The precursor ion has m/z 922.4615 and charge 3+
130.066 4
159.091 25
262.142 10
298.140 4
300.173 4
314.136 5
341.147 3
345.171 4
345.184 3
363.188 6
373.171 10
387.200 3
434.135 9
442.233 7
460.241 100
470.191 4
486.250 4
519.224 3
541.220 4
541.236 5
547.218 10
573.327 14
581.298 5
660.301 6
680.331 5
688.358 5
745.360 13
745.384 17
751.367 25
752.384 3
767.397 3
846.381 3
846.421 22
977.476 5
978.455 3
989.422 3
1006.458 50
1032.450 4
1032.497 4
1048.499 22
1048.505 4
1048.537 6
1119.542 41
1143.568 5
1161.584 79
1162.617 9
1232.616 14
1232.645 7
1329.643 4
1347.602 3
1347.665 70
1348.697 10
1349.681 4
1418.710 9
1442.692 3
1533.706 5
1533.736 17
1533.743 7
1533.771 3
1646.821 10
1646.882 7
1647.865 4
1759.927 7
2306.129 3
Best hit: APGGEEPLPEAIWWLLC(+57.02)TGDIPTDK, almost certain
Calculated mass: 2764.3418 Da
Mass error: +7.5 ppm
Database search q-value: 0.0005
Precursor neutral mass: 2764.363 Da
Peak annotations:
130.066 4 n/a
159.091 25 immonium W
262.142 10 y2
298.140 4 int(PEA)
300.173 4 int(IW)
314.136 5 int(PTD)
341.147 3 int(PGGE)
345.171 4 y3-H2O
345.184 3 n/a
363.188 6 y3
373.171 10 int(WW)
387.200 3 n/a
434.135 9 int(C(+57.02)TGD)
442.233 7 y4-H2O
460.241 100 y4
470.191 4 int(PGGEE)
486.250 4 int(IWW)
519.224 3 n/a
541.220 4 b6
541.236 5 n/a
547.218 10 n/a
573.327 14 y5
581.298 5 n/a
660.301 6 n/a
680.331 5 n/a
688.358 5 y6
745.360 13 n/a
745.384 17 y7
751.367 25 b8
752.384 3 n/a
767.397 3 n/a
846.381 3 n/a
846.421 22 y8
977.476 5 b10
978.455 3 n/a
989.422 3 y9-NH3
1006.458 50 y9
1032.450 4 n/a
1032.497 4 n/a
1048.499 22 b11
1048.505 4 n/a
1048.537 6 n/a
1119.542 41 y10
1143.568 5 b12-H2O
1161.584 79 b12
1162.617 9 n/a
1232.616 14 y11
1232.645 7 n/a
1329.643 4 b13-H2O
1347.602 3 n/a
1347.665 70 b13
1348.697 10 n/a
1349.681 4 n/a
1418.710 9 y12
1442.692 3 n/a
1533.706 5 n/a
1533.736 17 b14
1533.743 7 n/a
1533.771 3 n/a
1646.821 10 b15
1646.882 7 n/a
1647.865 4 n/a
1759.927 7 b16
2306.129 3 b21

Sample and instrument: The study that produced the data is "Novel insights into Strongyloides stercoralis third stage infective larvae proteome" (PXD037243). The sample was obtained from Strongyloides stercoralis. The study characterises the proteome of Strongyloides stercoralis infective third-stage larvae (iL3) cultured from the stool of an infected person. Identified proteins were annotated by GO and InterPro terms and screened for low homology and predicted B-cell epitopes to propose serodiagnostic candidates. There is no comparison between conditions. Sample conditions: material: infective third-stage larvae (iL3); time: 3 days agar plate culture; extract: RapiGest SF in TEAB lysate, tryptic digest. Cleavage enzyme: trypsin. Recorded on TripleTOF 5600.